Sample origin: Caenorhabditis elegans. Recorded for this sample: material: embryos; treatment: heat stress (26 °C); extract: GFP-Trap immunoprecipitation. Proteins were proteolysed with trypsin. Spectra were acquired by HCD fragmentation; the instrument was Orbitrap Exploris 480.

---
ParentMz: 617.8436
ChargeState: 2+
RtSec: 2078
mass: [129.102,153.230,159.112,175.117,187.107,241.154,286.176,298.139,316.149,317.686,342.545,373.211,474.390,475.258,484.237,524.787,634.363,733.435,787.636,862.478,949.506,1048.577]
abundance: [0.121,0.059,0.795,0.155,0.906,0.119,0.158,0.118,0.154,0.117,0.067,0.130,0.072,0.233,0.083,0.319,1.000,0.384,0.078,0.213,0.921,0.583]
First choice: SVVSEVPFSKR (firm, 99%)
Modifications: none; Explained intensity: 92%; Bond coverage: 6 of 10; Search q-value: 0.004; From protein: Large ribosomal subunit protein eL22 (rpl-22, P52819); Location: 73-83; Observed mass: 1233.673 Da; Peptide ends: one end was not made by the enzyme; Order not fixed by the main ion series: S1-V2, P7-K10
Fragment annotation:
* 634.363 = y5
* 949.506 = y8
* 187.107 = b2
* 159.112 = a2
* 1048.577 = y9
* 733.435 = y6
* 524.787 = y9(2+)
* 475.258 = y8(2+)
* 862.478 = y7
* 286.176 = b3
* 175.117 = y1
* 316.149 = int VSE
* 373.211 = b4
* 298.139 = int VSE-H2O
* 317.686 = y5(2+)
* 484.237 = b5-H2O